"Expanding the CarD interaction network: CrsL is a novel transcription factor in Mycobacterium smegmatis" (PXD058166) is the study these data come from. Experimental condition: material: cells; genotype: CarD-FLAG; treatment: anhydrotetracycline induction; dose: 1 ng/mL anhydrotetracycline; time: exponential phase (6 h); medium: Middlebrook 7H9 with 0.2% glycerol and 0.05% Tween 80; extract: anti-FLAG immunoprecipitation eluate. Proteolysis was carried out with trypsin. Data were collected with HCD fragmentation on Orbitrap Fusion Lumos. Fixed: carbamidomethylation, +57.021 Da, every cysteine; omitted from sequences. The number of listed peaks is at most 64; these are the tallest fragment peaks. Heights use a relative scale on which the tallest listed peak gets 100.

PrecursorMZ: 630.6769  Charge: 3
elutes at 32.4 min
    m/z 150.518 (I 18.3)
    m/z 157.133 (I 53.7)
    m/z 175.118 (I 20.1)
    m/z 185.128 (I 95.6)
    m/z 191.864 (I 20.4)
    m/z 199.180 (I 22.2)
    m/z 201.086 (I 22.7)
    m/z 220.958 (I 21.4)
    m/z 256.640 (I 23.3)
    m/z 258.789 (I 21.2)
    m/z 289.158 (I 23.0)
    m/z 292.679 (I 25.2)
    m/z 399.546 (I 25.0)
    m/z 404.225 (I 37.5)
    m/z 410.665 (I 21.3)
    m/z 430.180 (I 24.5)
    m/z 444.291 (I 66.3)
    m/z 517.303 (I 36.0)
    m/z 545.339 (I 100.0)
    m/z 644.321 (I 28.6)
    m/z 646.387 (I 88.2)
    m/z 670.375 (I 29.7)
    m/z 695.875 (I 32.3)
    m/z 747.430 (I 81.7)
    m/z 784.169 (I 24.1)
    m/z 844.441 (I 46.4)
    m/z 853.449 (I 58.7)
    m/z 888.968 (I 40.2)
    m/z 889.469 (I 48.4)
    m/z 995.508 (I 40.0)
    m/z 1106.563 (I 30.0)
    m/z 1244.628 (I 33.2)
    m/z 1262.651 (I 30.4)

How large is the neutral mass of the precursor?
1889.009 Da, where the mass equals 3 times (m/z − 1.00728).

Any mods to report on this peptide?
Nope.

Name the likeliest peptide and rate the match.
IAESVKGVTEETTTGVLR 99%

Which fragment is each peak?
545.34 (y5); 185.13 (b2); 646.39 (y6); 747.43 (y7); 444.29 (y4); 853.45 (y16++); 157.13 (a2); 889.47 (y17++ isotope); 844.44 (y16-H2O++); 888.97 (y17++); 1244.63 (b12); 695.88 (y13++); 1262.65 (y12); 1106.56 (y10); 201.09 (internal AE); 175.12 (y1)

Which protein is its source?
Adenosylhomocysteinase (ahcY, A4ZHR8), residues 199 to 216.

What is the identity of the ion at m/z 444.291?
The peak at m/z 444.291 is y4: the last 4 residues (GVLR), charge 1+.

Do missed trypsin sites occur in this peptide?
1 left uncut: after K6.